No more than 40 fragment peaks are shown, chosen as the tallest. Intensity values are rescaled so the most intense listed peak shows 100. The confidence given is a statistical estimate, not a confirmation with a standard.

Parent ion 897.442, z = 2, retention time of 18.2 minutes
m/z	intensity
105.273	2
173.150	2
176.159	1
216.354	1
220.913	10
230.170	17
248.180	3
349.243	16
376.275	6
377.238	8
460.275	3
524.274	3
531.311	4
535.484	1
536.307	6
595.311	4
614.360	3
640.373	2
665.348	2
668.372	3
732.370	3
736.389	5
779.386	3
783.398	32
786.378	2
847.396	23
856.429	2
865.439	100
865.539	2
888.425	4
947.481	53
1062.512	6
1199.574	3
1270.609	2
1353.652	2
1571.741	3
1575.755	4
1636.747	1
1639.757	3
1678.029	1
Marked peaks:
whole tag: 230.170
a1: 349.243
y1: 376.275
b1: 377.238
b2-CH4SO: 460.275
b2: 524.274
b3-CH4SO: 531.311
y2: 536.307
b3: 595.311
y3: 665.348
b4-CH4SO: 668.372
b4: 732.370
y4: 779.386
b5-CH4SO: 783.398
b5: 847.396
parent-CH4SO++: 865.439
parent-H2O++: 888.425
y6: 947.481
y7: 1062.512
y8: 1199.574
y9: 1270.609
Match: [TMT6plex]-FM[Oxidation]AHDPANEC[Carbamidomethyl]K[TMT6plex] - 0.99
Calculated monoisotopic mass: 1792.8642 Da
Bonds covered: 9 of 10
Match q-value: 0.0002
Protein match: Small ribosomal subunit protein uS17 (rpsQ, A0A6P1ZH15)
Taxon: Oceanidesulfovibrio marinus
Neutral mass: 1792.869 Da
Residues the ladder does not order: P6-A7

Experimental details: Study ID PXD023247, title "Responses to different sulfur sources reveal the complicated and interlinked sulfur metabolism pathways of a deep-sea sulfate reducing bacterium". Sample origin: Oceanidesulfovibrio marinus. Sample conditions: run type: fraction series; strain: CS1; material: cells. The sample was digested using trypsin. Spectra were recorded on Q Exactive Plus using HCD fragmentation.